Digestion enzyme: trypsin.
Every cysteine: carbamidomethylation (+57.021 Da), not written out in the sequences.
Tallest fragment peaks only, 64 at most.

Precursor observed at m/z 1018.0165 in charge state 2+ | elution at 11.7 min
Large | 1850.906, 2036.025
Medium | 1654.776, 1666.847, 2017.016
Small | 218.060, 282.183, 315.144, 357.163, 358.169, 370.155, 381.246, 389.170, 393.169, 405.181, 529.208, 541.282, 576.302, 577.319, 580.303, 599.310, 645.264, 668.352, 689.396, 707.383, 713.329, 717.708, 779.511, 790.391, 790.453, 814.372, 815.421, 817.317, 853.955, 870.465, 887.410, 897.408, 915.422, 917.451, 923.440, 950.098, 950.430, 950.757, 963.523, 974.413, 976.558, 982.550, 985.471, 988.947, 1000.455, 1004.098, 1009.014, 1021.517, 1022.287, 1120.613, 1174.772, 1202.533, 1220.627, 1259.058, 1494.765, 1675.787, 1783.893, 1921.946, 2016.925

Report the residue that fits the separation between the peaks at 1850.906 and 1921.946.
The spacing comes out at 71.040. That corresponds to alanine (A), residue mass 71.037.

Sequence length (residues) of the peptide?
Residue count: 20.

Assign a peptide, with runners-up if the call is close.
LAPVCGDTTGSSVTLGCLVK (99%)

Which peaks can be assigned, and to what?
y6 = 689.396 | y7 = 790.453 | y9 = 976.558 | y11 = 1120.613 | y15 = 1494.765 | y16 = 1654.776 | y18 = 1850.906 | y19 = 1921.946 | b3 = 282.183 | b4 = 381.246 | b5 = 541.282 | b7 = 713.329 | b8 = 814.372 | b9 = 915.422 | y18-17^2+ = 917.451 | b9-18 = 897.408 | prec-18^2+ = 1009.014 | internal-CG = 218.060 | internal-PVC = 357.163 | internal-PVCGD = 529.208

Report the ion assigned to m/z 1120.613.
m/z 1120.613 is labelled y11, which refers to the last 11 residues (GSSVTLGCLVK), charge 1+.

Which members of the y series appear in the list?
y6, y7, y9, y11, y15, y16, y18 and y19.